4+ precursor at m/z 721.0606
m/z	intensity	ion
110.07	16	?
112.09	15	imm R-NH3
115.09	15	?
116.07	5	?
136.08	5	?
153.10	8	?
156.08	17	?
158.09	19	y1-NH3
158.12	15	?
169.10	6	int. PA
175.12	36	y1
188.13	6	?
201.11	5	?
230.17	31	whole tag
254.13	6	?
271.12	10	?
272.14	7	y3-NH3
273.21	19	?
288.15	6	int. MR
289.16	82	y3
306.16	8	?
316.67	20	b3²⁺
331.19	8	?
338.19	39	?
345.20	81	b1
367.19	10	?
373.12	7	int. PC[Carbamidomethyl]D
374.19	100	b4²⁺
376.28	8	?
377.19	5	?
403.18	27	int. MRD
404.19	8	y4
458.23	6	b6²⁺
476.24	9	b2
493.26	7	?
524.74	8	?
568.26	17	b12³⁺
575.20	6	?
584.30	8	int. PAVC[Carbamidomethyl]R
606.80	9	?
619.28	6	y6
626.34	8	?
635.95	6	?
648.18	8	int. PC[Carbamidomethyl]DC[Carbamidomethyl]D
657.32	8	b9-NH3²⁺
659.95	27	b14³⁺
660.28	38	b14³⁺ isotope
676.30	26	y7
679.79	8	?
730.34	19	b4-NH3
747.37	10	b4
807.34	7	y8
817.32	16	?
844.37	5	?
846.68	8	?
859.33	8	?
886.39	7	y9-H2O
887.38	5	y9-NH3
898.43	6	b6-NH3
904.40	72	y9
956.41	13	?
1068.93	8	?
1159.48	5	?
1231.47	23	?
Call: [TMT6plex]-DMRDPAVC[Carbamidomethyl]RPC[Carbamidomethyl]DC[Carbamidomethyl]DPMGSQDGGR
Match probability: 99%
Formula: C108[13C]4H182N37[15N]O41S5
Precursor error: +3.5 ppm
Matched intensity: 68%
Bond coverage: 13 of 22
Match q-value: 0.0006
Protein: Laminin subunit beta-2 (Lamb2, Q61292)
Location: 403-425
Precursor neutral mass: 2880.213 Da

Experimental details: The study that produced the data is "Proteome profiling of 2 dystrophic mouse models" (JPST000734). The sample derives from Mus musculus. Recorded for this sample: strain: C57BL/6 background; material: tibialis anterior muscle; health: mixed: healthy and Duchenne muscular dystrophy models; multiplexed genotypes: wild type, mdx, mdx52 (3 mice each); fraction: IEF fraction 22. The proteins had been digested by trypsin. Peptides were fragmented with HCD and the spectra were recorded on Q Exactive.